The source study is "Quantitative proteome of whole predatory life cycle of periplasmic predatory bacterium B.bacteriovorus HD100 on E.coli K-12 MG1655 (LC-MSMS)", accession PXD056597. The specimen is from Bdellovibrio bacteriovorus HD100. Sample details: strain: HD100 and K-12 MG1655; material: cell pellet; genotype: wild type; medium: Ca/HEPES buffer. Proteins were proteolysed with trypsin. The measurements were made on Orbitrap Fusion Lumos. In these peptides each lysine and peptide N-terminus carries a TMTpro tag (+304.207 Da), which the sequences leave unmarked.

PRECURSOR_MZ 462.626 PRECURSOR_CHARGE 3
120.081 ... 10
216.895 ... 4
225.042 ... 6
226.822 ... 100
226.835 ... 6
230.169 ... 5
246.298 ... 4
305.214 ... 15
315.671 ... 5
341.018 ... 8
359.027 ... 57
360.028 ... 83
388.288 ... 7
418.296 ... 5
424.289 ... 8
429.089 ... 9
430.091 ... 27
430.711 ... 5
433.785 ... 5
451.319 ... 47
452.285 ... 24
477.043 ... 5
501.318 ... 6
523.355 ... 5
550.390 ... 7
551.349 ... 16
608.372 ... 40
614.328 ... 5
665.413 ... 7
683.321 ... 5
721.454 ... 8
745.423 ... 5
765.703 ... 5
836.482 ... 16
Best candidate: FVGLDVK, 0.99
Formula: C53[13C]14H110N10[15N]4O16
Explained intensity: 35%
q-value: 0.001
Residues the ladder does not order: none
What each peak is: immonium F = 120.08, cleaved tag = 305.21, a1 = 424.29, y1 = 451.32, b1 = 452.29, a2 = 523.36, y2 = 550.39, b2 = 551.35, b3 = 608.37, y3 = 665.41, b4 = 721.45, b5 = 836.48